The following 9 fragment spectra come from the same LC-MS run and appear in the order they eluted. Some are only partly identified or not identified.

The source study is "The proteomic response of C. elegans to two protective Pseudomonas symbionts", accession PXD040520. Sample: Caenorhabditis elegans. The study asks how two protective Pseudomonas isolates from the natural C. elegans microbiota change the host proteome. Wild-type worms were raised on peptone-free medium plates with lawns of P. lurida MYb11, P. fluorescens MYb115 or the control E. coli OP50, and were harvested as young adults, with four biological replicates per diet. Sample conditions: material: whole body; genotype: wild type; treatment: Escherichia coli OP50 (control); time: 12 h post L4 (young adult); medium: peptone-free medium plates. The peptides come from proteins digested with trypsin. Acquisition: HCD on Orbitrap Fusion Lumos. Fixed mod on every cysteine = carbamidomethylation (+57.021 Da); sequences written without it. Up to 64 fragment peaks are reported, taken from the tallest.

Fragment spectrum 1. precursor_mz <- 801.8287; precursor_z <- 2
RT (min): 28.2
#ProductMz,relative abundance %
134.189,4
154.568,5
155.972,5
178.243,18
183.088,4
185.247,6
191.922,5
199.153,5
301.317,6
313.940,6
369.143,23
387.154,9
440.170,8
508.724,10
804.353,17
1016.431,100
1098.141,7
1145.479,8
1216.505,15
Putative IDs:
1. EEQAEPDGQDEAER 90%
Modifications: none
Formula: C62H95N19O31
Measured neutral mass: 1601.643 Da
What each peak is: [(804.353, "y7"), (1016.431, "y9"), (508.724, "y9(2+)"), (1145.479, "y10"), (1216.505, "y11"), (387.154, "b3"), (369.143, "b3-18")]

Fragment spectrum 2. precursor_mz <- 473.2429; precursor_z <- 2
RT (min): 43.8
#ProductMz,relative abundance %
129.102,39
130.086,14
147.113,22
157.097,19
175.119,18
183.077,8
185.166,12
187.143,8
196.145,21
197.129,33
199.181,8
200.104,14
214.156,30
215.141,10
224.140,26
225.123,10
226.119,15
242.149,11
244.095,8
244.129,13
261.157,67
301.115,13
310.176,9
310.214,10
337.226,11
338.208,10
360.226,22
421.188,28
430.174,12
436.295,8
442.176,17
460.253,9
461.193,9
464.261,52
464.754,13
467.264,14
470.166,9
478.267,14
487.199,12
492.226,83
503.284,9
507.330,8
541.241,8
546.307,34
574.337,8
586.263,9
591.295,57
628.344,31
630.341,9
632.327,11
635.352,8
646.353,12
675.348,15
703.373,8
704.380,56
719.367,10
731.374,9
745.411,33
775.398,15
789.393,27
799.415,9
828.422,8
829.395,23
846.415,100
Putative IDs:
1. VGNEWVNK 99%
Modifications: none
Formula: C42H64N12O13
Measured neutral mass: 944.471 Da
What each peak is: [(147.113, "y1"), (261.157, "y2"), (360.226, "y3"), (546.307, "y4"), (675.348, "y5"), (789.393, "y6"), (846.415, "y7"), (157.097, "b2"), (586.263, "b5"), (130.086, "y1-17"), (244.129, "y2-17"), (829.395, "y7-17"), (129.102, "a2"), (301.115, "int GNE"), (430.174, "int NEW"), (487.199, "int GNEW")]

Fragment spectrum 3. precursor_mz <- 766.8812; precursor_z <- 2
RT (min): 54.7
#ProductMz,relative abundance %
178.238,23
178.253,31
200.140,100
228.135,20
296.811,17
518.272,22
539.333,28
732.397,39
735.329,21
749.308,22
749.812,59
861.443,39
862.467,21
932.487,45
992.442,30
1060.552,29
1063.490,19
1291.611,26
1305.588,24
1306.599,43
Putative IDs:
1. IETEQAETLSQQR 90%
Modifications: none
Formula: C62H105N19O26
Measured neutral mass: 1531.748 Da
What each peak is: [(518.272, "y4"), (732.397, "y6"), (861.443, "y7"), (932.487, "y8"), (1060.552, "y9")]

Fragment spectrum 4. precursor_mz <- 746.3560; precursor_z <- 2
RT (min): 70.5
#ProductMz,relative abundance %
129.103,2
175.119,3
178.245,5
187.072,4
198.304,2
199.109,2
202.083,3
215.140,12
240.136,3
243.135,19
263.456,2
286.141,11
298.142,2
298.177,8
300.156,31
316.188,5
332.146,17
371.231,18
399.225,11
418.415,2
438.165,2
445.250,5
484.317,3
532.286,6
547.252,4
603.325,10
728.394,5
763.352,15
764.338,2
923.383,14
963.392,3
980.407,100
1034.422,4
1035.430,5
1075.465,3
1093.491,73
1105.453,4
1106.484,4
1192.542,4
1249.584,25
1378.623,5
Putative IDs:
1. IEGVLGCCASGNVR 99%
Modifications: only the fixed ones
Formula: C59H102N20O21S2
Measured neutral mass: 1490.697 Da
What each peak is: [(175.119, "y1"), (445.250, "y4"), (532.286, "y5"), (603.325, "y6"), (763.352, "y7"), (923.383, "y8"), (980.407, "y9"), (1093.491, "y10"), (547.252, "y10(2+)"), (1249.584, "y12"), (1378.623, "y13"), (243.135, "b2"), (300.156, "b3"), (399.225, "b4"), (215.140, "a2"), (371.231, "a4"), (187.072, "int EG"), (286.141, "int EGV")]

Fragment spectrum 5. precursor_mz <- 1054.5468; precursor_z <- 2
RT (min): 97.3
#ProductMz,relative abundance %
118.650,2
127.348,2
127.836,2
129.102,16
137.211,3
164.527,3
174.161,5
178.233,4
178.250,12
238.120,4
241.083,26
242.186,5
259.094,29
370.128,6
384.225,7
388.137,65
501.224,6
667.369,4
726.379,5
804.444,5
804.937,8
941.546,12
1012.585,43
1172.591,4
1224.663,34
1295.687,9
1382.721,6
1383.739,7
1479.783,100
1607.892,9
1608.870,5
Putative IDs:
1. [+42.0106]-SEEIKPSAPDAPTASPIVTR 90%
Modifications: acetylation on the N-terminus
Formula: C91H150N24O33
Measured neutral mass: 2107.079 Da
What each peak is: [(941.546, "y9"), (1012.585, "y10"), (1224.663, "y12"), (1295.687, "y13"), (1382.721, "y14"), (1479.783, "y15"), (1607.892, "y16"), (804.444, "y16(2+)"), (259.094, "b2"), (388.137, "b3"), (501.224, "b4"), (726.379, "b6"), (241.083, "b2-18"), (370.128, "b3-18"), (242.186, "int IK"), (384.225, "int KPSA")]

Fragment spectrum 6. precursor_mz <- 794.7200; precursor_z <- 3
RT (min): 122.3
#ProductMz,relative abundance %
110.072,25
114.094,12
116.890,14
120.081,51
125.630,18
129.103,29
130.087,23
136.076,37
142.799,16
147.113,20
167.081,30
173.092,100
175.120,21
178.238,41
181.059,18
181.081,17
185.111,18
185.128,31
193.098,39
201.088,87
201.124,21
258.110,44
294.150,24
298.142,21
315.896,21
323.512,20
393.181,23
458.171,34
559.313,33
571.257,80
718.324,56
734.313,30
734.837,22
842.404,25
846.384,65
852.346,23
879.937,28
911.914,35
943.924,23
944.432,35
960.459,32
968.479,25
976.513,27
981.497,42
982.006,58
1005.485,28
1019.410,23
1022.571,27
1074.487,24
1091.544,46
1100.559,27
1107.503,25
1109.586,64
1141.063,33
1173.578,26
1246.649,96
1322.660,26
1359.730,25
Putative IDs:
1. AEGYDTDSLAIHSTINATDFIK 90%
Modifications: none
Formula: C104H160N26O38
Measured neutral mass: 2381.138 Da
What each peak is: [(147.113, "y1"), (1109.586, "y10"), (1246.649, "y11"), (1359.730, "y12"), (981.497, "y18(2+)"), (1091.544, "y20(2+)"), (201.088, "b2"), (258.110, "b3"), (129.103, "y1-18"), (130.087, "y1-17"), (173.092, "a2"), (110.072, "immonium H"), (120.081, "immonium F"), (136.076, "immonium Y"), (982.006, "y18(2+) isotope")]

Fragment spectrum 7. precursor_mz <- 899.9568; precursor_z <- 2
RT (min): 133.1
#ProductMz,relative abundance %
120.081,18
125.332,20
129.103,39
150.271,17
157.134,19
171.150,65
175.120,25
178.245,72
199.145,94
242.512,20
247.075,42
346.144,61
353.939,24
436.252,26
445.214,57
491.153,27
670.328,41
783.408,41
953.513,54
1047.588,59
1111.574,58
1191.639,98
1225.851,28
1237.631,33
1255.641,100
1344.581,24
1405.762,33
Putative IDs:
1. VVMDVGSGTGILSM[+15.9949]FAAK 90%
Modifications: oxidation on M14
Formula: C78H131N19O25S2
Measured neutral mass: 1797.899 Da
What each peak is: [(436.252, "y4"), (670.328, "y6"), (783.408, "y7"), (953.513, "y9"), (1111.574, "y11"), (1255.641, "y13"), (199.145, "b2"), (445.214, "b4"), (129.103, "y1-18"), (1047.588, "y11-64"), (1191.639, "y13-64"), (1237.631, "y13-18"), (171.150, "a2"), (247.075, "int MD"), (346.144, "int VMD"), (120.081, "immonium F")]

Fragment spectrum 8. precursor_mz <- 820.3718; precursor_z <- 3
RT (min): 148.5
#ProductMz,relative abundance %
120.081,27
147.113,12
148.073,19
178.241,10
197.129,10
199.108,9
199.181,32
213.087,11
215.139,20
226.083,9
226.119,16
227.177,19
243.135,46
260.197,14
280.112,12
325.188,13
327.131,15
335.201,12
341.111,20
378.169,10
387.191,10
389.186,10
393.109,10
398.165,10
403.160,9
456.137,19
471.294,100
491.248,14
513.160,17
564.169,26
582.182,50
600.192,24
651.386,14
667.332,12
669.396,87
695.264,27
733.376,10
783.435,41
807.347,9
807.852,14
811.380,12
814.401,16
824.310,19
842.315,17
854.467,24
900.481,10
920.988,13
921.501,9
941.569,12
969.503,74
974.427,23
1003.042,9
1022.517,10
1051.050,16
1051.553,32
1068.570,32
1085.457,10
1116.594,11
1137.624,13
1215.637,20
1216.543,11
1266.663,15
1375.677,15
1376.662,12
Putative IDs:
1. [-17.0265]-QNDDGSLELECFVDANPTPQVK 99%
Modifications: cyclisation to pyroglutamate on the N-terminus
Formula: C104H159N27O40S
Measured neutral mass: 2458.094 Da
What each peak is: [(147.113, "y1"), (471.294, "y4"), (669.396, "y6"), (335.201, "y6(2+)"), (783.435, "y7"), (854.467, "y8"), (969.503, "y9"), (1068.570, "y10"), (1215.637, "y11"), (1375.677, "y12"), (226.083, "b2"), (341.111, "b3"), (456.137, "b4"), (513.160, "b5"), (600.192, "b6"), (842.315, "b8"), (651.386, "y6-18"), (1051.553, "y10-17"), (582.182, "b6-18"), (695.264, "b7-18"), (824.310, "b8-18"), (199.108, "int PT"), (215.139, "int LE-28"), (226.119, "int PQ"), (243.135, "int LE"), (325.188, "int PQV"), (387.191, "int GSLE"), (398.165, "int DANP"), (120.081, "immonium F")]

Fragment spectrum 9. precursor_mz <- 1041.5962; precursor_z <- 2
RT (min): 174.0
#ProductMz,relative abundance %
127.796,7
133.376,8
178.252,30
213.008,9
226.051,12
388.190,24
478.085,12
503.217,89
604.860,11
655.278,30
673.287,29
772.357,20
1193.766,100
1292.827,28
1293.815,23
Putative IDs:
1. [-17.0265]-QYLDSTVVPILLQGLGALAK 60%
Measured neutral mass: 2081.178 Da
What each peak is: [(1193.766, "y12"), (1292.827, "y13"), (388.190, "b3"), (503.217, "b4"), (673.287, "b6-18"), (772.357, "b7-18")]